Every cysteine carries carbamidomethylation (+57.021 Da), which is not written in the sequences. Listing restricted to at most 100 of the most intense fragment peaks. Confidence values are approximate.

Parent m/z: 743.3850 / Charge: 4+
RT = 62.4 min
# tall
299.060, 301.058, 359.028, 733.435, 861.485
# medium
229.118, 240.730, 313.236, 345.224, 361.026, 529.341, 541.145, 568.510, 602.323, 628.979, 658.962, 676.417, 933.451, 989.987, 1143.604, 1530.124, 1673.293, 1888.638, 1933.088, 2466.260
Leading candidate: SEDEKVVGIHFVGPNAGELMQGFALAVR
Conf.: 90%
Chemical formula: C132H208N36O40S
Precursor mass error: +1.3 ppm
Bond coverage: 7 of 27
Organism: Toxoplasma gondii
Identified fragments: y3 (345.22), y5 (529.34), y6 (676.42), y7 (733.44), y8 (861.49), b18^2 (933.45), b19^2 (989.99)

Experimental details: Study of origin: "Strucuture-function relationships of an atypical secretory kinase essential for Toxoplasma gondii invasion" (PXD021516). Organism(s): Toxoplasma gondii GT1. Proteins were subjected to digestion with trypsin. The instrument in this experiment was Q Exactive Plus.